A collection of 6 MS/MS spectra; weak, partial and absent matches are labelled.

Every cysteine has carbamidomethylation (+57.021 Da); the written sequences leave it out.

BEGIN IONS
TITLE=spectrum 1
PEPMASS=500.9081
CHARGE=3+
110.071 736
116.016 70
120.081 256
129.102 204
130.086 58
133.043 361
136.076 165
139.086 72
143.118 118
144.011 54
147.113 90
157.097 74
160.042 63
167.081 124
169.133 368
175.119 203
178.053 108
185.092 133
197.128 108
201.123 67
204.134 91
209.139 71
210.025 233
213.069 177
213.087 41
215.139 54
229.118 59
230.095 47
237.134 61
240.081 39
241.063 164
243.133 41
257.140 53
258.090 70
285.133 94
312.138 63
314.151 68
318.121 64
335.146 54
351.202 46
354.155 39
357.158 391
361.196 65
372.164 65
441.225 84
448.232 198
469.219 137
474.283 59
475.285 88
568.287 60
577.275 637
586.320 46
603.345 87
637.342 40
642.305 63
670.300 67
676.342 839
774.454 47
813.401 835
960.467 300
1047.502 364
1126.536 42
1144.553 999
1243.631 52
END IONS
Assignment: CPVPSFHVELCR
Certainty: very high, 99%
Alternatives: none
Mass error: +0.8 ppm
Intensity explained: 77%
Bond coverage: 10 of 11
Protein: Iduronate 2-sulfatase (IDS, P22304)
Location: 422-433
Fragment assignments: 175.119: y1, 335.146: y2, 448.232: y3, 577.275: y4, 676.342: y5, 813.401: y6, 960.467: y7, 1047.502: y8, 1144.553: y9, 1243.631: y10, 258.090: b2, 357.158: b3, 318.121: y2-NH3, 1126.536: y9-H2O, 240.081: b2-H2O, 670.300: b6-H2O, 133.043: a1, 230.095: a2, 157.097: internal PS-CO, 167.081: internal PS-H2O, 169.133: internal PV-CO, 185.092: internal PS, 197.128: internal PV, 201.123: internal VE-CO, 209.139: internal HV-CO, 215.139: internal EL-CO, 229.118: internal VE, 237.134: internal HV, 243.133: internal EL, 257.140: internal FH-CO, 285.133: internal FH, 354.155: internal SFH-H2O, 372.164: internal SFH, 469.219: internal PSFH, 568.287: internal PSFHV, 110.071: imm(H), 120.081: imm(F)

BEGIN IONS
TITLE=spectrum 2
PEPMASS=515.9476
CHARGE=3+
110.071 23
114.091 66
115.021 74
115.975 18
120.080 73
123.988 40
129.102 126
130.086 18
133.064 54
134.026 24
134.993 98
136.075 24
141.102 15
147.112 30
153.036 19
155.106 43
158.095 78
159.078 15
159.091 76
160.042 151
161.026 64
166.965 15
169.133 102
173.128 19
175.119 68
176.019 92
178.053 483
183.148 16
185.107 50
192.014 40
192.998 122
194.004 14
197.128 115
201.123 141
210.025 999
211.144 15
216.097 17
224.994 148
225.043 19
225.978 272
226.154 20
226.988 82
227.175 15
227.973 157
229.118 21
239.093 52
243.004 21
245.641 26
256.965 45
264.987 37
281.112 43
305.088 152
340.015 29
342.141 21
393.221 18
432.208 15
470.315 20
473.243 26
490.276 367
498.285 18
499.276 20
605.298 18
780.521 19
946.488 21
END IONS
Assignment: GDVSLKDIIDPAFR
Certainty: high, 90%
Alternatives: none
Mass error: +0.7 ppm
Intensity explained: 14%
Bond coverage: 5 of 13
Protein: Di-N-acetylchitobiase (CTBS, Q01459)
Location: 106-119
Fragment assignments: 175.119: y1, 393.221: y3, 490.276: y4, 245.641: y4^2, 605.298: y5, 946.488: y8, 158.095: y1-NH3, 473.243: y4-NH3, 120.080: imm(F)

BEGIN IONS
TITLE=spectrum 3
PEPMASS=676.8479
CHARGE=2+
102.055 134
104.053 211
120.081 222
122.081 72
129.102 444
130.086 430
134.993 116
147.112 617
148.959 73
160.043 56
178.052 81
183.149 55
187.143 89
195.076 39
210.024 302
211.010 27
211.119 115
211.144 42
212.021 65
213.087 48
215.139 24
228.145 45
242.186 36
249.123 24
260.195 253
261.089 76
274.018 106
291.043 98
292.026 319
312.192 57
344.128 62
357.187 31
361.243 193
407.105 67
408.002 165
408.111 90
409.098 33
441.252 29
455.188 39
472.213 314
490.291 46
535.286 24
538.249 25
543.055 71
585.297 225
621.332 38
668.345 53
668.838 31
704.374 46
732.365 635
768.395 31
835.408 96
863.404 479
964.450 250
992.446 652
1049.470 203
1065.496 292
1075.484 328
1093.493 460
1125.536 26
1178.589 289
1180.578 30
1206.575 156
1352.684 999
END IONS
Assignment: AREDIFMETLK
Certainty: very high, 99%
Alternatives: none
Mass error: +0.5 ppm
Intensity explained: 77%
Bond coverage: 9 of 10
Protein: Zinc-alpha-2-glycoprotein (AZGP1, P25311)
Location: 92-102
Fragment assignments: 147.112: y1, 260.195: y2, 361.243: y3, 490.291: y4, 621.332: y5, 768.395: y6, 1125.536: y9, 228.145: b2, 357.187: b3, 472.213: b4, 585.297: b5, 732.365: b6, 863.404: b7, 992.446: b8, 1093.493: b9, 1206.575: b10, 129.102: y1-H2O, 130.086: y1-NH3, 242.186: y2-H2O, 211.119: b2-NH3, 455.188: b4-NH3, 1075.484: b9-H2O, 538.249: b9-H2O^2, 704.374: a6, 835.408: a7, 964.450: a8, 1065.496: a9, 1178.589: a10, 1352.684: p, 187.143: internal TL-CO, 215.139: internal TL, 261.089: internal ME, 102.055: imm(E), 104.053: imm(M), 120.081: imm(F)

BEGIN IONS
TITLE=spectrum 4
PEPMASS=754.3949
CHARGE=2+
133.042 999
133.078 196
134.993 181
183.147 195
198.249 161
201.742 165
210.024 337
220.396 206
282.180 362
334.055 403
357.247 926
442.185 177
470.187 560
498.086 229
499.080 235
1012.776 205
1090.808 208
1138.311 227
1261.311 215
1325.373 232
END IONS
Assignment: YVM[+15.9949]LEENKQLPK
Certainty: low, 60%
Alternatives: anything else, low, 40%
Fragment assignments: 357.247: y3

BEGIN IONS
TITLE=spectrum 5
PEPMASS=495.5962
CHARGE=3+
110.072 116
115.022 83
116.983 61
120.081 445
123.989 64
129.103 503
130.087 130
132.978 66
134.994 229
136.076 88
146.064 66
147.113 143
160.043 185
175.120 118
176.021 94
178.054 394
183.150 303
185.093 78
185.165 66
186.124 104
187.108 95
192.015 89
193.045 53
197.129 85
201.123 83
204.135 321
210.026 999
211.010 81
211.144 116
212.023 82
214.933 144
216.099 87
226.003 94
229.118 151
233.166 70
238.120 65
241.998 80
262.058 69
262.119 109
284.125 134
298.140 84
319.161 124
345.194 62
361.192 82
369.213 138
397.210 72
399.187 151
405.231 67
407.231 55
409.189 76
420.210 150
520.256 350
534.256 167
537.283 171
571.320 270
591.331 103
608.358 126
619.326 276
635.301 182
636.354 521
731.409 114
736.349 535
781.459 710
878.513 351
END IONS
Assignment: KFFNVLTTNTDGK
Certainty: very high, 99%
Alternatives: none
Mass error: -0.2 ppm
Intensity explained: 40%
Bond coverage: 9 of 12
Protein: Gamma-glutamyl hydrolase (GGH, Q92820)
Location: 212-224
Fragment assignments: 147.113: y1, 204.135: y2, 319.161: y3, 420.210: y4, 534.256: y5, 635.301: y6, 736.349: y7, 537.283: b4, 636.354: b5, 129.103: y1-H2O, 130.087: y1-NH3, 186.124: y2-H2O, 187.108: y2-NH3, 405.231: b3-H2O, 520.256: b4-NH3, 619.326: b5-NH3, 608.358: a5, 409.189: internal FFN, 120.081: imm(F)

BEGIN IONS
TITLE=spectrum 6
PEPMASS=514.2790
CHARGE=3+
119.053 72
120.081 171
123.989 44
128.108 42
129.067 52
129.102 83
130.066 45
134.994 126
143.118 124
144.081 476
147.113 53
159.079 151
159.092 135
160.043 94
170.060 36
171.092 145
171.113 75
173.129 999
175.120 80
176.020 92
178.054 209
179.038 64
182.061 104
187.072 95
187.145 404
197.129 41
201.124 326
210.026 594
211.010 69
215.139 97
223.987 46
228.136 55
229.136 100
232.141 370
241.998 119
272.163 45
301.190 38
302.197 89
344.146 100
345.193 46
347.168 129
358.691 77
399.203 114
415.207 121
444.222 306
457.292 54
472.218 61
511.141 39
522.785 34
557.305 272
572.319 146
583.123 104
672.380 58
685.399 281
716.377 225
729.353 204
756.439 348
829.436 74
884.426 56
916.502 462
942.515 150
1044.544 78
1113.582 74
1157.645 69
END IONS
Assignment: SIINGNWAIDRPGK
Certainty: very high, 99%
Alternatives: none
Mass error: -0.4 ppm
Intensity explained: 32%
Bond coverage: 9 of 13
Protein: Thrombospondin type-1 domain-containing protein 4 (THSD4, Q6ZMP0)
Location: 461-474
Fragment assignments: 147.113: y1, 301.190: y3, 457.292: y4, 572.319: y5, 685.399: y6, 756.439: y7, 942.515: y8, 1113.582: y10, 557.305: y10^2, 201.124: b2, 129.102: y1-H2O, 173.129: a2, 399.203: internal INGN, 159.092: imm(W)

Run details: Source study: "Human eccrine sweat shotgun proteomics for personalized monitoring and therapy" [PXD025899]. The sample derives from Homo sapiens. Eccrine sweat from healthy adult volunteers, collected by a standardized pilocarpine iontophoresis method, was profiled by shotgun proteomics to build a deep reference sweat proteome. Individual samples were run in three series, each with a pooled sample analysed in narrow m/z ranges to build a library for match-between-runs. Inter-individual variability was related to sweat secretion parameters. enzyme=trypsin. For these measurements the instrument was Q Exactive Plus. Fragment m/z values are singly charged equivalents where a charge could be assigned, and as recorded otherwise.